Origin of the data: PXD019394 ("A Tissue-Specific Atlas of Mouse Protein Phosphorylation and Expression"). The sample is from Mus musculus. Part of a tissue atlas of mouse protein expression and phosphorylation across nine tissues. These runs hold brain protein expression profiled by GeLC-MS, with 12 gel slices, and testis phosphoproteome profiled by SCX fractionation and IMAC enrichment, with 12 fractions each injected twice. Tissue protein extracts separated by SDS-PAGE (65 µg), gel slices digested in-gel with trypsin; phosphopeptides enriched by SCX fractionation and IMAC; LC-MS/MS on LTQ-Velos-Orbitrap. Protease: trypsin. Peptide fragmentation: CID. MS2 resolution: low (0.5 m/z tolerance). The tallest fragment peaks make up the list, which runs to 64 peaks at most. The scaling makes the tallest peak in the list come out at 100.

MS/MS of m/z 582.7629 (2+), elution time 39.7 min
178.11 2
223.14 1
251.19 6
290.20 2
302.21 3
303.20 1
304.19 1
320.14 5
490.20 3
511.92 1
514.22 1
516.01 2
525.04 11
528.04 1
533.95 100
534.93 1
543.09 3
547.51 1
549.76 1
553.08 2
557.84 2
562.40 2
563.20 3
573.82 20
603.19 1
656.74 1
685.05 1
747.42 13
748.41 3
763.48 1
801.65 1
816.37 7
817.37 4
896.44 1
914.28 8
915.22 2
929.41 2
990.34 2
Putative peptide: HLS(ph)GSLWER [strong, 95%]
Modified residues: phosphorylation on S3; Elemental formula: C48H74N15O17P; Error: -1.1 ppm; Matched intensity: 80%; Protein: UDP-sugar transporter protein SLC35A5 (Slc35a5, Q921R7); Protein positions: 405-413; Precursor neutral mass: 1163.511 Da
Interpreted peaks: 490.20 is y3; 302.21 is y4^2; 747.42 is y6; 914.28 is y7; 251.19 is b2; 990.34 is b8; 816.37 is y7-98; 929.41 is y8-98; 320.14 is b3-98; 763.48 is b7-98; 533.95 is parent-98^2; 573.82 is parent-18^2; 748.41 is y6+i; 817.37 is y7-98+i; 915.22 is y7+i